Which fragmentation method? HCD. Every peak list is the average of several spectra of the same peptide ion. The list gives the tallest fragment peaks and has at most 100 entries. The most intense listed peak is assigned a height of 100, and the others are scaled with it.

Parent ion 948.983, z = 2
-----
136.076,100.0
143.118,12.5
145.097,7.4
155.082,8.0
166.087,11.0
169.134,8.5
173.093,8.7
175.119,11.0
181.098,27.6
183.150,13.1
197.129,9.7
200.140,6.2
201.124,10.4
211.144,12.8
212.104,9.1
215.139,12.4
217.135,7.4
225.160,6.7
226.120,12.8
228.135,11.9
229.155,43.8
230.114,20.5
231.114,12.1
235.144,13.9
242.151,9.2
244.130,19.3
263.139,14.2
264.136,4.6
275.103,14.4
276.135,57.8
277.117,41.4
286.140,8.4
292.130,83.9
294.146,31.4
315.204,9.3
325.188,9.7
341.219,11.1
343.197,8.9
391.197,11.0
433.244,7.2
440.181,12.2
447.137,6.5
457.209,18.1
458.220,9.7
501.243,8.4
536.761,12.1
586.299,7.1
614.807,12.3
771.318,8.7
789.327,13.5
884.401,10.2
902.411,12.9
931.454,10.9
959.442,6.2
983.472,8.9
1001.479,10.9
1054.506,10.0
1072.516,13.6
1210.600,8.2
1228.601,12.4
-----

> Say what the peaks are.
166.087  y1
294.146  y2
457.209  y3
173.093  b2
230.114  b3
343.197  b4
789.327  b8
902.411  b9
1001.479  b10
1072.516  b11
1228.601  b13
276.135  y2-H2O
277.117  y2-NH3
440.181  y3-NH3
155.082  b2-H2O
212.104  b3-H2O
325.188  b4-H2O
771.318  b8-H2O
884.401  b9-H2O
983.472  b10-H2O
1054.506  b11-H2O
1210.600  b13-H2O
145.097  a2
315.204  a4
228.135  int AVG
235.144  int VY-CO
242.151  int AGI
263.139  int VY
264.136  int YQ-CO
286.140  int GID
292.130  int YQ
341.219  int AVGL
391.197  int VYQ
433.244  int GLVY
447.137  int DTDD
136.076  imm Y
458.220  y3 isotope

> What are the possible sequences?
1. TAGIDTDDIVAVGLVYQF: 99%

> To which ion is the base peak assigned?
Ion imm Y is the peak at m/z 136.076: the immonium ion of tyrosine.

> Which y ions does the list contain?
y1, y2 and y3.

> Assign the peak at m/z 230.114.
Peak at m/z 230.114, assigned b3: the first 3 residues (TAG), charge 1+.